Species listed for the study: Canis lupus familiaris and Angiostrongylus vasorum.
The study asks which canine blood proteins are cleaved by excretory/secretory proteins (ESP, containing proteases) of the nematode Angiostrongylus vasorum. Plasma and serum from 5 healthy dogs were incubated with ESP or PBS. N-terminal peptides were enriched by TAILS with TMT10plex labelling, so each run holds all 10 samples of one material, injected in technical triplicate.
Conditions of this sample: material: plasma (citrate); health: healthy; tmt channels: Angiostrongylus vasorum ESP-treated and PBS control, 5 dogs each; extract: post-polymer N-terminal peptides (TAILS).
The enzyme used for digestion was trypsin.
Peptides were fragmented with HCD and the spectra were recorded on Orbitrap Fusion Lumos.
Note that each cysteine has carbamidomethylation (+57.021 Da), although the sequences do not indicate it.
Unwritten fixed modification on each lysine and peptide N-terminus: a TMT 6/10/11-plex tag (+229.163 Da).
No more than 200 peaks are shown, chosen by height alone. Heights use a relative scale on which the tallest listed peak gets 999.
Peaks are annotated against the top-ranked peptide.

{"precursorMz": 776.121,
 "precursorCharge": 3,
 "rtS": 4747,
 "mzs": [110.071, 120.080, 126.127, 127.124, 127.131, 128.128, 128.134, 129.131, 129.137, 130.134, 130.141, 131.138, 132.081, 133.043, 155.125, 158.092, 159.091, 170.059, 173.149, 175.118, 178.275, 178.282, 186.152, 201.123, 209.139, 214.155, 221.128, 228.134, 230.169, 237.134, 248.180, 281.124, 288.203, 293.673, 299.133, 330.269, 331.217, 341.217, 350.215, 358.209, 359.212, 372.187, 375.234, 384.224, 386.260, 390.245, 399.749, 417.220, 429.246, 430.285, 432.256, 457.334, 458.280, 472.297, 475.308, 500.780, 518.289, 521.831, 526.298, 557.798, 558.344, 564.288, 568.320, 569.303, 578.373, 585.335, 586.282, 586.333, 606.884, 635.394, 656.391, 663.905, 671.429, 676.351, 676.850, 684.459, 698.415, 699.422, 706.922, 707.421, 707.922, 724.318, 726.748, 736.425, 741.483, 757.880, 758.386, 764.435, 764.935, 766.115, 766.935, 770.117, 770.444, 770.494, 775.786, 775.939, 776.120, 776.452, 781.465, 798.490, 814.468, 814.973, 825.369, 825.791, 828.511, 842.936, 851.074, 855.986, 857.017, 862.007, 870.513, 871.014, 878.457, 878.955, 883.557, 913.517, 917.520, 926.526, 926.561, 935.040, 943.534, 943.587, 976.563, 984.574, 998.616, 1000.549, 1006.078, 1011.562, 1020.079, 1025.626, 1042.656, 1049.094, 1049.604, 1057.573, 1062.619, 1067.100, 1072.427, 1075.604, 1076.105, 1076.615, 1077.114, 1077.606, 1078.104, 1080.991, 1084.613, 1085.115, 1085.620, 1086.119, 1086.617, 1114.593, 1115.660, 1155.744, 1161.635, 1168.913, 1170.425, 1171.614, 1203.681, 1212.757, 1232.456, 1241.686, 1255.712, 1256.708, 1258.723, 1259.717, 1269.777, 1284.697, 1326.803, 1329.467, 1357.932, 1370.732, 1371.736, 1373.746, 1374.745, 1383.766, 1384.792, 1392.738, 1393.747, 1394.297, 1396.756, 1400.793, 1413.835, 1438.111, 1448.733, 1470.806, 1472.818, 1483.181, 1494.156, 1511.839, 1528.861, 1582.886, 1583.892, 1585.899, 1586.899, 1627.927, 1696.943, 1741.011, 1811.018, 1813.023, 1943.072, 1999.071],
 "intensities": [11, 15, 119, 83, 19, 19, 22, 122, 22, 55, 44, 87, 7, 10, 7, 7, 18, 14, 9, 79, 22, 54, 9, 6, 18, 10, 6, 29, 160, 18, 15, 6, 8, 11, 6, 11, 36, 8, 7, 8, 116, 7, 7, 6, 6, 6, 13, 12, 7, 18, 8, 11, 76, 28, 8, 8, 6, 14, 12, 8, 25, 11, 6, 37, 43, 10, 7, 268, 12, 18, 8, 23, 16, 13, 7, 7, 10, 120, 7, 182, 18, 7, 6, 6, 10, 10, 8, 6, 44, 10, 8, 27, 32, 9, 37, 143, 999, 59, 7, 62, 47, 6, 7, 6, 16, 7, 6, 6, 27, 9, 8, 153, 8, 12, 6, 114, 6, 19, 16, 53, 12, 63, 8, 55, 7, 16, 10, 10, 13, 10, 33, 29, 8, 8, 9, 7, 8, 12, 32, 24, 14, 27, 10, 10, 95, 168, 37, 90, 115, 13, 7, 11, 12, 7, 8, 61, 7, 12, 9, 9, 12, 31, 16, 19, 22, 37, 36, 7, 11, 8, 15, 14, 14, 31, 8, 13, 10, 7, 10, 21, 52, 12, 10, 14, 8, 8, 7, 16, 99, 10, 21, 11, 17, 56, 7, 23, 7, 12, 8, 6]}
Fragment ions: none
Ranked matches: no reliable match
Neutral mass: 2325.341 Da